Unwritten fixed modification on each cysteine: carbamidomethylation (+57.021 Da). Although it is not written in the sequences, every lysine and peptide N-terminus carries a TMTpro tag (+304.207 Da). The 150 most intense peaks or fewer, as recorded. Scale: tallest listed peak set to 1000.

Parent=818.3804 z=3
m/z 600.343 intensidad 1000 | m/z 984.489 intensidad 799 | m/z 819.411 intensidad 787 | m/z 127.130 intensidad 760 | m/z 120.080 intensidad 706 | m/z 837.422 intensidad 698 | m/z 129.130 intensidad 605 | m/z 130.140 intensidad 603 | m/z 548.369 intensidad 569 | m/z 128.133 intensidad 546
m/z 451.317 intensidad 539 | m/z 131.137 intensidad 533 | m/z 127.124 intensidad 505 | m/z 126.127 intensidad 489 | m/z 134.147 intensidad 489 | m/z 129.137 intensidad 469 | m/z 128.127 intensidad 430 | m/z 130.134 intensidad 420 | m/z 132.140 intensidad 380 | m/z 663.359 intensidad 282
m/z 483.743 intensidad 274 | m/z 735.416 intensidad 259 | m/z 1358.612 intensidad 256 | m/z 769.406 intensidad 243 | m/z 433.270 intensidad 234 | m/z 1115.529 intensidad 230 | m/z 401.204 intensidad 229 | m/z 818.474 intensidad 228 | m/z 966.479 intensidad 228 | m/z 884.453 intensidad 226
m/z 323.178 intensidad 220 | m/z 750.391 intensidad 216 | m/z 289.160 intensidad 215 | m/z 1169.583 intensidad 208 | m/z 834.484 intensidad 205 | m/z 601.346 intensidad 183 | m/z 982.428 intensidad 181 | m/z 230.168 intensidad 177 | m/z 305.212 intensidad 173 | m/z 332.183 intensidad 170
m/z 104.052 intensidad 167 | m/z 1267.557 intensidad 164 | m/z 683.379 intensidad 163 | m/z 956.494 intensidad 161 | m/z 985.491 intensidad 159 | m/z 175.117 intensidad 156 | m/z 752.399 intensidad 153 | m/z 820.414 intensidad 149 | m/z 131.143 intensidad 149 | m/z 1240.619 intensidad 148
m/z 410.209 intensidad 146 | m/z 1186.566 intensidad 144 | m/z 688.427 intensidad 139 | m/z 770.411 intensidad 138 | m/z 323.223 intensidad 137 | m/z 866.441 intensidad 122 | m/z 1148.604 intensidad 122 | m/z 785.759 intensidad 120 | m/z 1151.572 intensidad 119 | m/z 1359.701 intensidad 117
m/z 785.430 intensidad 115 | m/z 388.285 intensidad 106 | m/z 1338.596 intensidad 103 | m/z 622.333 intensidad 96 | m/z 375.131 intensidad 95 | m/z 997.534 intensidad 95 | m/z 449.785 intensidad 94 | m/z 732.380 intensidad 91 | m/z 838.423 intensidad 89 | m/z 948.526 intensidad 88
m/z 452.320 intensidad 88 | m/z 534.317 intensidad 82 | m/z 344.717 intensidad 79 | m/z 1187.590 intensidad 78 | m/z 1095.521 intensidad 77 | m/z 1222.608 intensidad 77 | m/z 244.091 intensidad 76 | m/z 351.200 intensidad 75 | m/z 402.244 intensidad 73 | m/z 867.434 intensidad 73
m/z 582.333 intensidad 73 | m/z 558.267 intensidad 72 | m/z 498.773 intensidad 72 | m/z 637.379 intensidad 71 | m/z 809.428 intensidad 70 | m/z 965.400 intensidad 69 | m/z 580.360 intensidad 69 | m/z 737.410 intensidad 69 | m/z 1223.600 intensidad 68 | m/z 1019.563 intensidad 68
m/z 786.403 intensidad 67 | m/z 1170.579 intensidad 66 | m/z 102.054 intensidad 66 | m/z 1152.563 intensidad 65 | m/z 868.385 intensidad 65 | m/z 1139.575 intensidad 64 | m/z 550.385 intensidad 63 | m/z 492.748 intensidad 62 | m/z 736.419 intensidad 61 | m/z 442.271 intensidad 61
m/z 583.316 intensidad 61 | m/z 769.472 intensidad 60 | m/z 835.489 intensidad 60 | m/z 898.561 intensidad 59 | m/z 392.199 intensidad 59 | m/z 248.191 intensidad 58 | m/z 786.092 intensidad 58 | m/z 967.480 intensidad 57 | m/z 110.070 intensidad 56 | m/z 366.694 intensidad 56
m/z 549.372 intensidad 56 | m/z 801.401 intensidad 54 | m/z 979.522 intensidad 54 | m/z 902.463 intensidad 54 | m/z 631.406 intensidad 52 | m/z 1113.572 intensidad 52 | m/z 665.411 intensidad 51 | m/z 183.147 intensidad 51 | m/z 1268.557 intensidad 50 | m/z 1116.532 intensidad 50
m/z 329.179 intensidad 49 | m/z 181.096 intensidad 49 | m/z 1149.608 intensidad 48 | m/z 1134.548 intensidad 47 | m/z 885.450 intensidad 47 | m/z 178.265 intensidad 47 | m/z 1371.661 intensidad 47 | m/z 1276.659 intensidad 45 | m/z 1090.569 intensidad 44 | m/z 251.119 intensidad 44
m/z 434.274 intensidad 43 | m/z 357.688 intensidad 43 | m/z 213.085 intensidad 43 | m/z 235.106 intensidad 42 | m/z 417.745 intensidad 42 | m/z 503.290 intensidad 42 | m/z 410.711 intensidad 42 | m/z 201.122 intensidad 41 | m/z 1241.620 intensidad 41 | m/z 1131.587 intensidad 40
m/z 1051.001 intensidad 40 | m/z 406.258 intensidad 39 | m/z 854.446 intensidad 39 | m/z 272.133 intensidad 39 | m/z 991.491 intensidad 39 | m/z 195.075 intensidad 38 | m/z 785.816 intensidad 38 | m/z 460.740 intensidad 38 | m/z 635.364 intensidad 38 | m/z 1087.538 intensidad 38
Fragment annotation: immonium E (102.054) | immonium M (104.052) | immonium F (120.080) | tag reporter (126.127) | tag reporter (127.124) | tag reporter (127.130) | tag reporter (128.127) | tag reporter (128.133) | tag reporter (129.130) | tag reporter (129.137) | tag reporter (130.134) | tag reporter (130.140) | tag reporter (131.137) | tag reporter (131.143) | tag reporter (132.140) | tag reporter (134.147) | y1 (175.117) | internal-SF (235.106) | internal-AGD (244.091) | y2-NH3 (272.133) | y2 (289.160) | intact tag (305.212) | internal-TLN (329.179) | internal-MAGD (375.131) | y3 (402.244) | b1 (433.270) | b1 13C (434.274) | y4 (503.290) | b2 (534.317) | y5-H2O (582.333) | y5-NH3 (583.316) | y5 (600.343) | y5 13C (601.346) | a3 (635.364) | b3 (663.359) | y6-H3PO4 (683.379) | b4-H2O (732.380) | b4 (750.391) | a5 (809.428) | b5 (837.422) | b5 13C (838.423) | y7 (868.385) | y8-H3PO4 (884.453) | y8-H3PO4 13C (885.450) | a6 (956.494) | y8-NH3 (965.400) | b6-H2O (966.479) | b6-H2O 13C (967.480) | y8 (982.428) | b6 (984.489) | b6 13C (985.491) | y9-H3PO4 (997.534) | a7 (1087.538) | y9 (1095.521) | b7 (1115.529) | b7 13C (1116.532) | y11-H3PO4 (1169.583) | y11-H3PO4 13C (1170.579) | b8 (1186.566) | y12-H3PO4 (1240.619) | y12-H3PO4 13C (1241.620) | y11 (1267.557) | y11 13C (1268.557) | y12 (1338.596) | b10 (1358.612) | y13-H3PO4 (1371.661)
Best hit: QTESSFMAGDINST(ph)PTLNR
Estimated confidence: probable
Chemical formula: C93[13C]7H163N26[15N]2O39PS; Calculated monoisotopic mass: 2452.1266 Da; Precursor error: -2.9 ppm; Bonds covered: 16 of 18; Measured neutral mass: 2452.119 Da; Residues the ladder does not order: G9-D10, S13-T14

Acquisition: Conditions of this sample: fraction: 6. The proteins had been digested by trypsin. Frag. method: HCD.